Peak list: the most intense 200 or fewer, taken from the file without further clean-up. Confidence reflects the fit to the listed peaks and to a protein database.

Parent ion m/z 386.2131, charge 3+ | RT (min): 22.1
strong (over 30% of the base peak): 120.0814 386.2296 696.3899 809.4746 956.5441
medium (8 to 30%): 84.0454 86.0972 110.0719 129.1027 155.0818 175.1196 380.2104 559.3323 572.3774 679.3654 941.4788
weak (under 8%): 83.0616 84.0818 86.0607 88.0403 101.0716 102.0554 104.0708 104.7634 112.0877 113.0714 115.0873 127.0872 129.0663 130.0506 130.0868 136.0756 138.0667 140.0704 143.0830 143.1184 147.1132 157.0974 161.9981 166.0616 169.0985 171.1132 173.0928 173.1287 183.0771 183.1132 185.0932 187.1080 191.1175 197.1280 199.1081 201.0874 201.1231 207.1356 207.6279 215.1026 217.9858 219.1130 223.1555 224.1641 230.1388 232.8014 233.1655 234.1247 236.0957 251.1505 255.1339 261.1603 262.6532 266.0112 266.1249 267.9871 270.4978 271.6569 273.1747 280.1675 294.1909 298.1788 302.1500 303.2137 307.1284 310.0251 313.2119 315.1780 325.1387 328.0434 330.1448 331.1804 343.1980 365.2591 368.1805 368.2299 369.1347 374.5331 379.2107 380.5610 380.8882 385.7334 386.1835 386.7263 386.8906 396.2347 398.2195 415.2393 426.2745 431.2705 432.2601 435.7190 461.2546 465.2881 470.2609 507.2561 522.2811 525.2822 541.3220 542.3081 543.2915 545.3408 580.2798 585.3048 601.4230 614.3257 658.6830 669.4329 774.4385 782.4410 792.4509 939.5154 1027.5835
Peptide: EAFLHQQKR
How sure: 0.99
Alternative assignments: none found
Modifications: none; Molecular formula: C51H81N17O14; Monoisotopic mass: 1155.6149 Da; Explained intensity: 68%; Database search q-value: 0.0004; Source protein: NEDD4-binding protein 2 (N4BP2, Q86UW6); Residues: 1625-1633; Species: Homo sapiens; Precursor neutral mass: 1155.617 Da; Residues the ladder does not order: none
Explained peaks: [(175.1196, "y1 +R"), (303.2137, "y2 +K"), (431.2705, "y3 +Q"), (559.3323, "y4 +Q"), (280.1675, "y4 2+"), (696.3899, "y5 +H"), (809.4746, "y6 +L"), (270.4978, "y6 3+"), (956.5441, "y7 +F"), (1027.5835, "y8 +A"), (343.1980, "y8 3+"), (201.0874, "b2 +EA"), (207.6279, "y3-NH3 2+"), (541.3220, "y4-H2O"), (542.3081, "y4-NH3"), (271.6569, "y4-NH3 2+"), (679.3654, "y5-NH3"), (792.4509, "y6-NH3"), (939.5154, "y7-NH3"), (470.2609, "y7-NH3 2+"), (183.0771, "b2-H2O"), (330.1448, "b3-H2O"), (102.0554, "a1"), (173.0928, "a2"), (380.2104, "precursor-H2O 3+"), (191.1175, "AF-CO internal"), (219.1130, "AF internal"), (223.1555, "LH-CO internal"), (233.1655, "FL-CO internal"), (251.1505, "LH internal"), (261.1603, "FL internal"), (266.1249, "HQ internal"), (379.2107, "LHQ internal"), (398.2195, "FLH internal"), (522.2811, "HQQK internal"), (84.0454, "immonium E-H2O"), (84.0818, "immonium K-NH3"), (86.0972, "immonium L/I"), (101.0716, "immonium Q"), (110.0719, "immonium H"), (112.0877, "immonium R-NH3"), (120.0814, "immonium F")]

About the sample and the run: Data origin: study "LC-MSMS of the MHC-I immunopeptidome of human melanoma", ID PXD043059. Material from Homo sapiens was analysed. Experimental condition: extract: MHC class I immunoprecipitated peptides. The samples were not digested with a protease. For these measurements the instrument was orbitrap.